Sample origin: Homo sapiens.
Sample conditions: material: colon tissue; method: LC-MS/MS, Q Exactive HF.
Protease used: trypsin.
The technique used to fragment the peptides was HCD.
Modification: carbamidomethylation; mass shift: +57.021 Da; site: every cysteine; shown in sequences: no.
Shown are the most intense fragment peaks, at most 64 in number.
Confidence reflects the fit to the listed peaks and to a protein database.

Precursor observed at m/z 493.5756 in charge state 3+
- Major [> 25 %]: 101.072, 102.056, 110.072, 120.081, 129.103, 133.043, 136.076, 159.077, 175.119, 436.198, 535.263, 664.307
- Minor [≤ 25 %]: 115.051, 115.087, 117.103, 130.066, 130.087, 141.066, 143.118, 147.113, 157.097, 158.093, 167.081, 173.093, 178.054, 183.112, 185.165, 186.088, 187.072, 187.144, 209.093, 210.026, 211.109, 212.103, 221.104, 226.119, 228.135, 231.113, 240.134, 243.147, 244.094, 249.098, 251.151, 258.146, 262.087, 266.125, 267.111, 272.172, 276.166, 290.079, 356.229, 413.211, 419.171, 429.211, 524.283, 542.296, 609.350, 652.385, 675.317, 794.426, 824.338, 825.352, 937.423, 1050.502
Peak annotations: 175.119 y1 +R, 276.166 y2 +T, 436.198 y3 +C, 535.263 y4 +V, 664.307 y5 +E, 824.338 y6 +C, 937.423 y7 +L, 1050.502 y8 +L, 187.072 b2 +DA, 429.211 b4 +NK, 542.296 b5 +L, 158.093 y1-NH3, 419.171 y3-NH3, 524.283 b5-H2O, 159.077 a2, 356.229 int NKL, 102.056 imm(E), 133.043 imm(C(cam))
Matches:
1) DANKLLCEVCTR, probability 0.99
Bonds covered: 9 of 11; Protein: Ubiquitin carboxyl-terminal hydrolase 16 (USP16, Q9Y5T5); Location: 648-659; Taxon: Homo sapiens; Measured neutral mass: 1477.705 Da; Residues whose order the peaks leave open: D1-A2, N3-K4